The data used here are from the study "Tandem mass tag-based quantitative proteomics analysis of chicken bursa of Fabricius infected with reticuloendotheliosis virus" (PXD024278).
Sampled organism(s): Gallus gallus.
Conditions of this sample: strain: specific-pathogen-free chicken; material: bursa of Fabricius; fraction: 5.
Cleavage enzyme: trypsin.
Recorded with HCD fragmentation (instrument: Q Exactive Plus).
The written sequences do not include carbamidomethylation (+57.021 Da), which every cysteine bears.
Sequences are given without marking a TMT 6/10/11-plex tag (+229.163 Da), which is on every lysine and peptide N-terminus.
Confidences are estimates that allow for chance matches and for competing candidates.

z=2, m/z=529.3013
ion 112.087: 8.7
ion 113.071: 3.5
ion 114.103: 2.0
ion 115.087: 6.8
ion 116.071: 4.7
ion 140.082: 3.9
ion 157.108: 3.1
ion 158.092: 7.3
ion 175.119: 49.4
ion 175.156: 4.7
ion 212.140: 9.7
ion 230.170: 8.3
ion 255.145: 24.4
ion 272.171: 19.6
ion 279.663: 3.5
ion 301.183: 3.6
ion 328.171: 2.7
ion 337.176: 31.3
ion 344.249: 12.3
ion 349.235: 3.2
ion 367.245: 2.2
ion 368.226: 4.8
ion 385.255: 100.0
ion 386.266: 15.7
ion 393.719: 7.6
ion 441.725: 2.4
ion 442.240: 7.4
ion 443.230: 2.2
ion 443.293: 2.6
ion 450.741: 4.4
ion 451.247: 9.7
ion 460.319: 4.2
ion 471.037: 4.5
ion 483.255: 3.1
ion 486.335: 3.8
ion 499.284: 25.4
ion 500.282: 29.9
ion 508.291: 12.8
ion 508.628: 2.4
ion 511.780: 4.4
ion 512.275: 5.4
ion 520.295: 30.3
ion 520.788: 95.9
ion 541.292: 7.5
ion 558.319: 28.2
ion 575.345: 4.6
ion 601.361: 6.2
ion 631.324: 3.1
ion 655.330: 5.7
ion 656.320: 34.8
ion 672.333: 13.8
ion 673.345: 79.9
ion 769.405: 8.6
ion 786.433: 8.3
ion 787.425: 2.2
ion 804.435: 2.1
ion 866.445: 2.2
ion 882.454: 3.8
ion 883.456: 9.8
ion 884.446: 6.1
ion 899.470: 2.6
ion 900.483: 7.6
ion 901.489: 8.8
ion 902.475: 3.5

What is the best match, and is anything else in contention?
RGDDLPR (0.99)

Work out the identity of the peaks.
y3	385.26
p-NH3(2+)	520.79
b4	673.35
y1	175.12
b4-NH3	656.32
b4(2+)	337.18
p-H2O(2+)	520.30
y4	500.28
b3	558.32
y2-NH3	255.15
y2	272.17
y6	672.33
imm(R-NH3)	112.09
b5-NH3	769.41
b5	786.43
intact tag	230.17
b5(2+)	393.72
b3-NH3	541.29
b6(2+)	442.24
y1-NH3	158.09
b4-H2O	655.33
y3-NH3	368.23
y1-H2O	157.11
y4-NH3	483.26
b4-H2O(2+)	328.17
b2	443.29
y3-H2O	367.25

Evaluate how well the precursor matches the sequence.
m/z calculated: 529.3012. Resulting error: +0.1 ppm.